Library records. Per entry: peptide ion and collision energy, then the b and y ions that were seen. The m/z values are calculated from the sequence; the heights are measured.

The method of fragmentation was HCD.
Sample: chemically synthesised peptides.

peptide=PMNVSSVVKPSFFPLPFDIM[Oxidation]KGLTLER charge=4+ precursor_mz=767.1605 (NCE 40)
175.119/67 y1
229.101/47 b2
304.162/10 y2
343.143/100 b3
408.751/8 y7^2+
417.246/11 y3
442.212/31 b4
482.268/10 y8^2+
518.293/15 y4
529.244/14 b5
596.324/6 y10^2+
616.276/7 b6
631.377/9 y5
669.858/9 y11^2+
688.399/77 y6
710.868/6 b13^2+
715.344/8 b7
718.384/59 y12^2+
793.414/7 b21^3+
814.413/14 b8
816.494/44 y7
823.453/18 y14^2+
896.987/9 y15^2+
963.529/14 y8
964.508/10 b26^3+
1076.613/9 y9
1191.640/9 y10
1273.661/7 b12
1274.671/10 b23^2+
1435.761/26 y12
1645.898/7 y14

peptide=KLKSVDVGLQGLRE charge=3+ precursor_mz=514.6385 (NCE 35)
148.060/5 y1
242.186/5 b2
301.666/4 y5^2+
304.162/6 y2
336.208/7 b6^2+
358.208/3 y6^2+
370.281/3 b3
385.742/2 b7^2+
414.253/2 b8^2+
417.246/7 y3
457.313/5 b4
470.795/2 b9^2+
474.267/90 y4
556.382/4 b5
602.326/100 y5
650.865/2 y12^2+
671.409/21 b6
707.407/1 y13^2+
715.410/17 y6
770.477/8 b7
772.431/44 y7
827.499/30 b8
871.500/5 y8
940.583/9 b9
986.527/2 y9
1172.627/1 y11

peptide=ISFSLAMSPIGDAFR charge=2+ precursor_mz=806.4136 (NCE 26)
175.119/4 y1
201.123/7 b2
322.187/4 y2
348.192/5 b3
388.208/1 y7^2+
393.224/9 y3
435.224/18 b4
508.251/3 y4
532.763/1 y10^2+
548.308/10 b5
565.273/11 y5
589.305/2 y11^2+
619.345/11 b6
632.821/2 y12^2+
678.357/2 y6
706.356/9 y13^2+
749.872/1 y14^2+
750.385/8 b7
775.410/89 y7
837.417/5 b8
862.442/100 y8
934.470/1 b9
993.482/87 y9
1047.554/3 b10
1064.519/97 y10
1177.603/19 y11
1219.603/1 b12
1264.635/15 y12
1411.704/3 y13
1498.736/1 y14

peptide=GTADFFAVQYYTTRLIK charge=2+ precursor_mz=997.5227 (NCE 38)
147.113/17 y1
159.076/42 b2
230.114/10 b3
260.197/10 y2
345.140/59 b4
373.281/3 y3
492.209/22 b5
529.382/14 y4
630.430/17 y5
639.277/9 b6
710.314/9 b7
731.477/34 y6
894.541/48 y7
1057.604/88 y8
1185.663/100 y9
1284.731/58 y10
1355.768/68 y11
1502.837/29 y12
1649.905/6 y13